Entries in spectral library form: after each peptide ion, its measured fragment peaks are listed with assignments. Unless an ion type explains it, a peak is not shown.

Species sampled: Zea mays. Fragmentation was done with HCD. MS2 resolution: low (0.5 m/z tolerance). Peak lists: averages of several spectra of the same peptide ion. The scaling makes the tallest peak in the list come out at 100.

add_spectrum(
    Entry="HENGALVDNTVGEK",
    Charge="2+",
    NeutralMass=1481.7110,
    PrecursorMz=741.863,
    data=[
    (130.22,15,"y1-NH3"),
    (147.18,30,"y1"),
    (239.18,43,"a2"),
    (249.14,31,"b2-H2O"),
    (258.23,12,"y2-H2O"),
    (267.15,100,"b2"),
    (333.22,52,"y3"),
    (363.17,31,"b3-H2O"),
    (432.33,22,"y4"),
    (481.29,12,"a5"),
    (509.30,27,"b5"),
    (526.39,15,"b10(2+)"),
    (533.47,16,"y5"),
    (622.40,28,"b6"),
    (647.46,37,"y6"),
    (721.46,22,"b7"),
    (733.21,42,"precursor-H2O(2+)"),
    (762.45,39,"y7"),
    (836.47,20,"b8"),
    (861.53,29,"y8"),
    (950.43,10,"b9"),
    (974.61,26,"y9"),
    (1033.52,13,"b10-H2O"),
    (1051.57,13,"b10"),
    (1102.65,33,"y11"),
    (1103.75,14,"y11 isotope"),
    (1199.74,13,"y12-NH3"),
    (1216.69,67,"y12"),
    (1217.70,28,"y12 isotope"),
    (1345.75,27,"y13"),
    (1346.82,13,"y13 isotope")
]
)
Match confidence: 99%

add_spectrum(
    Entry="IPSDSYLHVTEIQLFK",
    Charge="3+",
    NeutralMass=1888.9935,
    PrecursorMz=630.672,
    data=[
    (457.44,9,"b8(2+)"),
    (472.34,7,"a5"),
    (535.44,17,"y4"),
    (776.54,8,"b7"),
    (777.54,15,"y6"),
    (797.18,28,"y13(2+)"),
    (831.65,19,"y14-H2O(2+)"),
    (840.71,100,"y14(2+)"),
    (878.61,87,"y7"),
    (879.65,32,"y7 isotope"),
    (889.21,71,"y15(2+)"),
    (1114.73,43,"y9"),
    (1115.74,17,"y9 isotope"),
    (1242.73,13,"b11")
]
)
Match confidence: 99%